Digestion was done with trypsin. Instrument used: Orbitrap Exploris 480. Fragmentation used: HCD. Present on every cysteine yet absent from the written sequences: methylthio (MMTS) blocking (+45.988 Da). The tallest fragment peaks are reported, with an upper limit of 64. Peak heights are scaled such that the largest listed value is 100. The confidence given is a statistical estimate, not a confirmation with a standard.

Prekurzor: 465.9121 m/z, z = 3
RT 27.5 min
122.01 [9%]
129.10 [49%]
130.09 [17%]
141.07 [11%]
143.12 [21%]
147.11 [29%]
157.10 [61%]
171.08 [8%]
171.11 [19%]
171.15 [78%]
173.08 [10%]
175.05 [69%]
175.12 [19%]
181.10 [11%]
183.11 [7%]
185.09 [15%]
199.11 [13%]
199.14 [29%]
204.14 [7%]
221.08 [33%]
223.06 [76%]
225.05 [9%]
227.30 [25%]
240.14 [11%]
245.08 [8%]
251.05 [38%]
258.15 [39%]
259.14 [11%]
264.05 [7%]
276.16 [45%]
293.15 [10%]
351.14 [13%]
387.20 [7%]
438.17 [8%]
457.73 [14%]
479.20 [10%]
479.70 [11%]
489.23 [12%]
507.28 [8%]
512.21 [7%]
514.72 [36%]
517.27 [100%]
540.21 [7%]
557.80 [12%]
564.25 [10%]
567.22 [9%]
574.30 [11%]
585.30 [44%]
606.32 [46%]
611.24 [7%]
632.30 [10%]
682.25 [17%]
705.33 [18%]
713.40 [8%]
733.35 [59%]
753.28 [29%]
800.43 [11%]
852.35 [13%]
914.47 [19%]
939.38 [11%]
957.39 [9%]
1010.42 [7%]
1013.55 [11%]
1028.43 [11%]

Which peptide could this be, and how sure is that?
#1 SPPTVNSKPTPDR - 99%

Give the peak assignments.
175.12: y1, 387.20: y3, 585.30: y5, 293.15: y5(2+), 713.40: y6, 800.43: y7, 914.47: y8, 1013.55: y9, 507.28: y9(2+), 557.80: y10(2+), 606.32: y11(2+), 185.09: b2, 157.10: a2

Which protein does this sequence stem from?
Putative WEB family protein At1g65010, chloroplastic (At1g65010, F4I8B9), residues 50 to 62; it is shared, with other genes numbering 3.